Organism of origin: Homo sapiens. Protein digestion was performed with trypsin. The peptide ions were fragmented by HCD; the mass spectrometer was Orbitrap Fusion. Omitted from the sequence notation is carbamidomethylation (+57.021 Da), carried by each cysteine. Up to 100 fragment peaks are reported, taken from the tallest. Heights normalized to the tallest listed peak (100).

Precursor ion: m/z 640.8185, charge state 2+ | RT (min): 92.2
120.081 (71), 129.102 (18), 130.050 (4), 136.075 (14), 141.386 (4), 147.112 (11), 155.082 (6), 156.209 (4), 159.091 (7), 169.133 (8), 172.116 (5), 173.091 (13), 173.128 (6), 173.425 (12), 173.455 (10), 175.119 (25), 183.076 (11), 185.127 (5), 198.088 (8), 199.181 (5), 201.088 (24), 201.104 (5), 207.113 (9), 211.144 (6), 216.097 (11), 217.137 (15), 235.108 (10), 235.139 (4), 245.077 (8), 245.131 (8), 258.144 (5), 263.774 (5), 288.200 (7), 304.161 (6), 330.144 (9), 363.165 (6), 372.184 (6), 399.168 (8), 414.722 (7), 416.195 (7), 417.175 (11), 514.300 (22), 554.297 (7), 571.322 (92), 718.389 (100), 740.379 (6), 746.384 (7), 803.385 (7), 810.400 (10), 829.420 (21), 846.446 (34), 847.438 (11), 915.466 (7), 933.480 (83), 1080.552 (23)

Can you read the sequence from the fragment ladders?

Precursor: m/z 640.8185; charge: 2+; neutral mass: 1279.622 Da.

y-ion series, C-terminus onward, starting at 19.018 (water plus a proton):
y1 175.119: +156.101 = R
y2 304.161: +129.042 = E
y4 514.300: +210.139 = a gap that fits L/I + P (order open)
y5 571.322: +57.022 = G
y6 718.389: +147.067 = F
y7 846.446: +128.057 = Q
y8 933.480: +87.034 = S
y9 1080.552: +147.072 = F
Last y ion to MH+: 200.08 = a gap that fits A + E (order open)

These steps get as far as {200.08}FSQFG{210.139}ER, leaving the gaps open.

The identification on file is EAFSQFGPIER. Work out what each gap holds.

200.08 Da is EA, whose residues add up to 200.080.
210.139 Da is PI, whose residues add up to 210.137.
Its calculated mass is 1279.620 Da, and the precursor gives 1279.622.

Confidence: high
Ion assignments:
120.081  immonium F
155.082  internal-GP
173.091  a2
175.119  y1
183.076  b2-H2O
198.088  internal-SQ-H2O
201.088  b2
207.113  internal-FS-CO
211.144  internal-PI
216.097  internal-SQ
235.108  internal-FS
304.161  y2
330.144  b3-H2O
363.165  internal-FSQ
414.722  y7-H2O++
417.175  b4-H2O
514.300  y4
554.297  y5-NH3
571.322  y5
718.389  y6
829.420  y7-NH3
846.446  y7
915.466  y8-H2O
933.480  y8
1080.552  y9